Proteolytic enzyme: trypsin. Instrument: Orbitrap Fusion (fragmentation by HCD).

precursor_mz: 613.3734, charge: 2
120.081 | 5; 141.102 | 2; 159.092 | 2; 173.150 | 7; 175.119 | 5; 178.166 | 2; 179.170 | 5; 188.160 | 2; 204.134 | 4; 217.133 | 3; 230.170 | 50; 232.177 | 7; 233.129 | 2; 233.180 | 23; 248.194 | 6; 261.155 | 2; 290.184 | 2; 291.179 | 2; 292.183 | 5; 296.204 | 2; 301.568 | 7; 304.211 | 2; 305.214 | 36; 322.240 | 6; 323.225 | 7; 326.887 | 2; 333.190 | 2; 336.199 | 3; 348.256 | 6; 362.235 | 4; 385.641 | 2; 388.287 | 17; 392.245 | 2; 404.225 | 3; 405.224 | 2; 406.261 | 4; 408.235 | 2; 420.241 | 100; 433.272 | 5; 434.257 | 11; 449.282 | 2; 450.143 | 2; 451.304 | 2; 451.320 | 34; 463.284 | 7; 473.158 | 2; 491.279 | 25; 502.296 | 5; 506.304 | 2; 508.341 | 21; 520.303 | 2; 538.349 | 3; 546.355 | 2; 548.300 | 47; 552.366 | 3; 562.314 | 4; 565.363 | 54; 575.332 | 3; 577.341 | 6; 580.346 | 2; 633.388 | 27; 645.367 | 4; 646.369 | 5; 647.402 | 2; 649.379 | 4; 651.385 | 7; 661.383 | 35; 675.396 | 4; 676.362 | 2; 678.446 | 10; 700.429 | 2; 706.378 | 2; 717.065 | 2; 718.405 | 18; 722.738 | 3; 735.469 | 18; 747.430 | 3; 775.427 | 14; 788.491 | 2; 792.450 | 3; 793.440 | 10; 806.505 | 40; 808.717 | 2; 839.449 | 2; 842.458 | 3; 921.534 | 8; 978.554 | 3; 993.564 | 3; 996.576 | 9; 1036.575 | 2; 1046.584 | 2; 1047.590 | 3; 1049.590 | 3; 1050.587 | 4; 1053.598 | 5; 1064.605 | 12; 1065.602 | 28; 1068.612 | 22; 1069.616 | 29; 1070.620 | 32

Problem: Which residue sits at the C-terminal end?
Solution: K, that is, lysine.

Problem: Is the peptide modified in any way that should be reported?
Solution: Yes, record a TMTpro tag on the N-terminus and a TMTpro tag on K7.

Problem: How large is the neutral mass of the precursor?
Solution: Subtract 1.00728 from the m/z and multiply the result by 2: 1224.732 Da.

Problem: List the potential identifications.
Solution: [+304.2071]-DAGLGGK[+304.2071] - 95%

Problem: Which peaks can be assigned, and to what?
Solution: tag ion = 305.214 | a1 = 392.245 | b1 = 420.241 | y1 = 451.320 | a2 = 463.284 | b2 = 491.279 | y2 = 508.341 | a3 = 520.303 | b3 = 548.300 | y3 = 565.363 | a4 = 633.388 | b4 = 661.383 | y4 = 678.446 | b5 = 718.405 | y5 = 735.469 | a6 = 747.430 | b6 = 775.427 | y6 = 806.505

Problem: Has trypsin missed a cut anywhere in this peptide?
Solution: The peptide contains none.

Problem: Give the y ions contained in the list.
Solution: y1, y2, y3, y4, y5 and y6.

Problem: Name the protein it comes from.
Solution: Sterol-4-alpha-carboxylate 3-dehydrogenase, decarboxylating (Nsdhl, Q5PPL3), residues 246 to 252.